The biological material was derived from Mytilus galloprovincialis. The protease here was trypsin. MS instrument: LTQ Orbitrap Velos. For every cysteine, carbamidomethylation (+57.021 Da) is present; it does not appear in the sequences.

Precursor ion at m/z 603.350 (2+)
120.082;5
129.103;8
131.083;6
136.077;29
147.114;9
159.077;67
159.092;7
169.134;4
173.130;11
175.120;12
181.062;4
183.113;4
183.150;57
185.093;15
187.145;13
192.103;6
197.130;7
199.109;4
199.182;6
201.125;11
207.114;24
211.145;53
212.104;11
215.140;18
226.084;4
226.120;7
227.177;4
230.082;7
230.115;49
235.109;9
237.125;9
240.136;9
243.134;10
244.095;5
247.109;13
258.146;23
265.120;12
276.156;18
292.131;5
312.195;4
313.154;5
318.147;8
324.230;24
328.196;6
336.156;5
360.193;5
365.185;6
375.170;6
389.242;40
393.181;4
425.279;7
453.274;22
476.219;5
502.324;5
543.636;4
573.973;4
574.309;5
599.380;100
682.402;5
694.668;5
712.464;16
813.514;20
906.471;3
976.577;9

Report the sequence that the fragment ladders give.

The uncharged mass of the precursor at m/z 603.350 (2+) is 1204.685 Da.

y-ion ladder, read starting at the C-terminus, from H2O plus a proton (19.018):
y1 147.114: +128.096 = K
y2 276.156: +129.042 = E
y3 389.242: +113.086 = L/I
y4 502.324: +113.082 = L/I
y5 599.380: +97.056 = P
y6 712.464: +113.084 = L/I
y7 813.514: +101.050 = T
y8 976.577: +163.063 = Y
Step from the last y ion to MH+: 229.12 = a mass that would fit Q + T

b ions read from the N-terminal end; the starting point is a proton (1.007):
b2 159.077: +158.070 = a mass that would fit A + S, or G + T
b3 230.115: +71.038 = A
b4 393.181: +163.066 = Y

From these steps alone: {158.070}AYTLPLLEK. L stands for leucine or isoleucine, which have the same mass.

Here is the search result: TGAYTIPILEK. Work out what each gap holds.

158.070: TG, 158.069 by calculation
Total: 1204.670 Da calculated, 1204.685 Da from the precursor.

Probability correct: 99%
Assignments:
129.103 y_1-H2O+
131.083 a_2+
136.077 Y immonium
147.114 y_1+
159.077 b_2+
183.150 internal IP-CO
187.145 internal TI-CO
197.130 internal TI-H2O
199.182 internal IL-CO
207.114 internal AY-CO
211.145 internal IP
212.104 b_3-H2O+
215.140 internal TI
227.177 internal IL
230.115 b_3+
235.109 internal AY
237.125 internal YT-CO
243.134 internal LE
247.109 internal YT-H2O
258.146 y_2-H2O+
265.120 internal YT
276.156 y_2+
292.131 internal GAY
312.195 internal TIP
318.147 internal AYT-H2O
324.230 internal IPI
336.156 internal AYT
365.185 a_4+
375.170 b_4-H2O+
389.242 y_3+
393.181 b_4+
425.279 internal TIPI
453.274 internal PILE
476.219 b_5-H2O+
502.324 y_4+
599.380 y_5+
712.464 y_6+
813.514 y_7+
976.577 y_8+